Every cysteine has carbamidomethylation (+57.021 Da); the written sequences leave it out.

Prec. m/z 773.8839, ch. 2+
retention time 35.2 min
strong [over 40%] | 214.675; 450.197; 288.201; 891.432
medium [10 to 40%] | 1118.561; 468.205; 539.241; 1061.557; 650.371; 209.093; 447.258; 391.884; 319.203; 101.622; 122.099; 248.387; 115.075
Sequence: EPTTGAVSDIEQATK, high, 90%
PTMs: none | Molecular formula: C64H107N17O27 | Matched intensity: 42% | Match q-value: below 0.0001 | Protein: ATP-dependent zinc metalloprotease FtsH (ftsH, P9WQN3)
Peak assignments: {"b2-H2O": 209.093, "y3": 319.203, "y4": 447.258, "b5-H2O": 468.205, "b6-H2O": 539.241, "y8": 891.432, "y10": 1061.557, "y11": 1118.561}

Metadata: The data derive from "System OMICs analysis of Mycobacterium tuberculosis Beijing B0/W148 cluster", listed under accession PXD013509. Derived from Mycobacterium tuberculosis. Proteins were digested with trypsin. The mass spectrometer was Q Exactive.